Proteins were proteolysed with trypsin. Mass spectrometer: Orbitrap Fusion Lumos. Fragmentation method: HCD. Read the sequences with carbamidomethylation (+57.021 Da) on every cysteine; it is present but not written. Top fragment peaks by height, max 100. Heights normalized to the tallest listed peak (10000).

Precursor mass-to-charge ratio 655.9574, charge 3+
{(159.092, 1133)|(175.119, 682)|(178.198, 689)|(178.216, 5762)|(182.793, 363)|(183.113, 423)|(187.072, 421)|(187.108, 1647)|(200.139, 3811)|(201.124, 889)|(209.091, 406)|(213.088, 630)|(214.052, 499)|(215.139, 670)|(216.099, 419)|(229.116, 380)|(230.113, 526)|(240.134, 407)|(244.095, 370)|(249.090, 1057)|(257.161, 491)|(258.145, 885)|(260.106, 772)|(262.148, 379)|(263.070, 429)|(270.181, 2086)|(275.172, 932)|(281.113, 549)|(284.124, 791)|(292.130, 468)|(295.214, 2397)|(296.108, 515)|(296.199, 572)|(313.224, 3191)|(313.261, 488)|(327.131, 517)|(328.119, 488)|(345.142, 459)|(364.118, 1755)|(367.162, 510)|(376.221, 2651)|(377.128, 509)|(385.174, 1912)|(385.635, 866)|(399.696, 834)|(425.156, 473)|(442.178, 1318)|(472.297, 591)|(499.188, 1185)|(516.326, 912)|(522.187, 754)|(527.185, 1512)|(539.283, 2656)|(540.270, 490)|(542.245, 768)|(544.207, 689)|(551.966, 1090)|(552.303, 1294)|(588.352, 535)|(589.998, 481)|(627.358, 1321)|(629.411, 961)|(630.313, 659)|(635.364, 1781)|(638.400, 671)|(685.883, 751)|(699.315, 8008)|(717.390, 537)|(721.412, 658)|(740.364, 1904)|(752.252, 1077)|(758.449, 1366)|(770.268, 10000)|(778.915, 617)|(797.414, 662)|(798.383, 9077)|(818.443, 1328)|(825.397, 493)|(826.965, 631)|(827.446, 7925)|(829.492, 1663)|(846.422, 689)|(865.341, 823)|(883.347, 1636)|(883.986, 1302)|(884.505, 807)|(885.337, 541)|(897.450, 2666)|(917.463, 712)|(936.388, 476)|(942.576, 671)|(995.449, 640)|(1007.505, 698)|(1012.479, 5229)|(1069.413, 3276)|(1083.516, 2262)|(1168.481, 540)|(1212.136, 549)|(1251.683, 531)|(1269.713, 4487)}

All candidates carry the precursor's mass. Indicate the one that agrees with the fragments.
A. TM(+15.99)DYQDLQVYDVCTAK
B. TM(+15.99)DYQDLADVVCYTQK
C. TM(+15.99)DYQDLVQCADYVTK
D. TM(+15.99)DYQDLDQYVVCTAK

Candidate B. Matches among the b and y ions: 6 for A, 16 for B, 6 for C and 6 for D.

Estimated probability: 0.99
Fragment annotation: b6 770.268, y6 798.383, y5 699.315, y8 1012.479, b9 1069.413, y7 897.450, y4 539.283, y3 376.221, y9 1083.516, b3 364.118, b7 883.347, b4 527.185, a4 499.188, b6-H2O 752.252, b2 249.090, y2 275.172, y2-NH3 258.145, y6(2+) 399.696, b7-H2O 865.341, int(VC) 260.106, int(DYQD) 522.187, y8-NH3 995.449, b10 1168.481, int(TQ) 230.113, y2-H2O 257.161, int(YQ) 292.130, int(M(+15.99)D) 263.070, int(AD) 187.072, int(QD-CO) 216.099, int(QD) 244.095
Probable second peptide in the scan: AKLPDATPTELAELVNKR (3+), giving y1 175.119, b2 200.139, b3 313.224, y4 516.326, y5 629.411, y6 758.449, y7 829.492, y8 942.576, y11 1269.713